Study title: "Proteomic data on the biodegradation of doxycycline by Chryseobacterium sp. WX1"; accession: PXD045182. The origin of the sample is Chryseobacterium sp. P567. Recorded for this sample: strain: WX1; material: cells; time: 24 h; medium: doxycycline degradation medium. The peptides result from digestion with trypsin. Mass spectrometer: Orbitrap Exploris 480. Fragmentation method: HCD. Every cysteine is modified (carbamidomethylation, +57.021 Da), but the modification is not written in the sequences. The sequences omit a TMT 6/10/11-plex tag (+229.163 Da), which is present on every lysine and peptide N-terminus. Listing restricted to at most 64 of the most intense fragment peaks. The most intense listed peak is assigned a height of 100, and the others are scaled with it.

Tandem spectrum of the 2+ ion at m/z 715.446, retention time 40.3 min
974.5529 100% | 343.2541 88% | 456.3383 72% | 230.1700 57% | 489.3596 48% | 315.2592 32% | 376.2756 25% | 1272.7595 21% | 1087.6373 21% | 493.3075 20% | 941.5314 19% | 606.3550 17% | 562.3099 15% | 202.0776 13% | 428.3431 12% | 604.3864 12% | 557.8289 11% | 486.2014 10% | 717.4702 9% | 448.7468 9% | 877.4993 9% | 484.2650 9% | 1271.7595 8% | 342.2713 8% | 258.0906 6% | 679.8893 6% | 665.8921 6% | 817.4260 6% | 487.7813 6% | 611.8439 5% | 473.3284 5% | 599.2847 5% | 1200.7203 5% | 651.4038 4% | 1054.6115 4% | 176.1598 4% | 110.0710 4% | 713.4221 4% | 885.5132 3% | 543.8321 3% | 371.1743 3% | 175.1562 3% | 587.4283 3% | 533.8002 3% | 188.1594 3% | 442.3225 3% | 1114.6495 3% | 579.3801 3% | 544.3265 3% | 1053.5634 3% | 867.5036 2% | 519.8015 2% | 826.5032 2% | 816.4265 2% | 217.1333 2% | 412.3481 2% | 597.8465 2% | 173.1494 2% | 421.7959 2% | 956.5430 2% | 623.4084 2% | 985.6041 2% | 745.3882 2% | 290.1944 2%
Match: IIPCLDIK
Posterior probability: 0.99
Modifications: only the fixed ones; Cleavages seen: 7 of 7; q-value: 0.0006
Peak identities:
intact tag: 230.1700
internal PC: 258.0906
a1: 315.2592
b1: 343.2541
internal IPC: 371.1743
y1: 376.2756
a2: 428.3431
b2: 456.3383
internal PCLD: 486.2014
y6++: 487.7813
y2: 489.3596
y7++: 544.3265
internal PCLDI: 599.2847
y3: 604.3864
b4: 713.4221
y4: 717.4702
b5: 826.5032
y5: 877.4993
b6: 941.5314
y6-H2O: 956.5430
y6: 974.5529
b7: 1054.6115
y7: 1087.6373